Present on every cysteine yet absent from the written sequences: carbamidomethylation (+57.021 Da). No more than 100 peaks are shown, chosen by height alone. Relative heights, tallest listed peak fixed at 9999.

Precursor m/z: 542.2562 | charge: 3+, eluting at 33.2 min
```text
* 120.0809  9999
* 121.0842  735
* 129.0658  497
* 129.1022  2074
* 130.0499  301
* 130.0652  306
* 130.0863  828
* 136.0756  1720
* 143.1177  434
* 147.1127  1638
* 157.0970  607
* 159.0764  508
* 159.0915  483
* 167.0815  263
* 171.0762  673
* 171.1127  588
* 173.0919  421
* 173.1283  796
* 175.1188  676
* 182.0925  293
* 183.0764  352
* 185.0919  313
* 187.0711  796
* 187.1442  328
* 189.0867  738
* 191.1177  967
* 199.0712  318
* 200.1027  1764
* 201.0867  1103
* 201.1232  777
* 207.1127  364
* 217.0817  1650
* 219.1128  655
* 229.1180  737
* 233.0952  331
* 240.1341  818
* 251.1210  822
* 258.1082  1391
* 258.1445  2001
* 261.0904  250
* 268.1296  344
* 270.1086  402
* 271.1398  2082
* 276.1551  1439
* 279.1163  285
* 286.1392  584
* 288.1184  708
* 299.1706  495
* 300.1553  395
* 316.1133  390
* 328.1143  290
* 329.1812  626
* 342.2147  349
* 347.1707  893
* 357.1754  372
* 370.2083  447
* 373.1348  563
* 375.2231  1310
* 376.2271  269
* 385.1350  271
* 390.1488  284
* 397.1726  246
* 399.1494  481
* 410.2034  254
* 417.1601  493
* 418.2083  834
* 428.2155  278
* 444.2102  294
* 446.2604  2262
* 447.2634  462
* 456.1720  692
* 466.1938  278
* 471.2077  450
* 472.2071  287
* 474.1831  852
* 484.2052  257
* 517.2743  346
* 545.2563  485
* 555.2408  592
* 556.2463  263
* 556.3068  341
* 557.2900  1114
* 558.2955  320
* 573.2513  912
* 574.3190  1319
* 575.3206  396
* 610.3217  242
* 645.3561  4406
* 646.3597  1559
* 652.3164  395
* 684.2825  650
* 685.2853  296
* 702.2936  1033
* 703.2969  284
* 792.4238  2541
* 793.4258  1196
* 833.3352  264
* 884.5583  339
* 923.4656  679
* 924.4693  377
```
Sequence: TDAEGVEMFAQAVEK
Estimated confidence: 0.99
Theoretical neutral mass: 1623.7450 Da | Mass error: +1.1 ppm | Explained intensity: 84% | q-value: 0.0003 | Order not fixed by the main ion series: T1-D2
Peak identities:
- F immonium, 120.0809
- F immonium isotope, 121.0842
- y1-H2O, 129.1022
- y1-NH3, 130.0863
- internal-AV-CO, 143.1177
- y1, 147.1127
- internal-GV, 157.0970
- internal-DA-CO, 159.0764
- internal-AV, 171.1127
- internal-AE-CO, 173.0919
- internal-AE-H2O, 183.0764
- internal-DA, 187.0711
- a2, 189.0867
- internal-FA-CO, 191.1177
- b2-H2O, 199.0712
- internal-AQ, 200.1027
- internal-AE, 201.0867
- internal-VE-CO, 201.1232
- b2, 217.0817
- internal-FA, 219.1128
- internal-VE, 229.1180
- internal-EM-CO, 233.0952
- internal-MF-CO, 251.1210
- internal-AEG, 258.1082
- y2-H2O, 258.1445
- internal-EM, 261.0904
- internal-EGV-H2O, 268.1296
- b3-H2O, 270.1086
- internal-AQA, 271.1398
- y2, 276.1551
- internal-MF, 279.1163
- internal-EGV, 286.1392
- b3, 288.1184
- internal-QAV, 299.1706
- internal-AVE, 300.1553
- internal-DAE, 316.1133
- internal-FAQ, 347.1707
- internal-AEGV, 357.1754
- internal-AQAV, 370.2083
- internal-DAEG, 373.1348
- y3, 375.2231
- y3 isotope, 376.2271
- b4-H2O, 399.1494
- b4, 417.1601
- internal-FAQA, 418.2083
- internal-QAVE, 428.2155
- y4, 446.2604
- y4 isotope, 447.2634
- b5-H2O, 456.1720
- b5, 474.1831
- a6, 545.2563
- b6-H2O, 555.2408
- b6-H2O isotope, 556.2463
- y5-H2O, 556.3068
- y5-NH3, 557.2900
- y5-NH3 isotope, 558.2955
- b6, 573.2513
- y5, 574.3190
- y5 isotope, 575.3206
- y6, 645.3561
- y6 isotope, 646.3597
- b7-H2O, 684.2825
- b7-H2O isotope, 685.2853
- b7, 702.2936
- b7 isotope, 703.2969
- y7, 792.4238
- y7 isotope, 793.4258
- b8, 833.3352
- y8, 923.4656
- y8 isotope, 924.4693

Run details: For digestion, trypsin was used. Fragmentation: HCD; instrument: Q Exactive.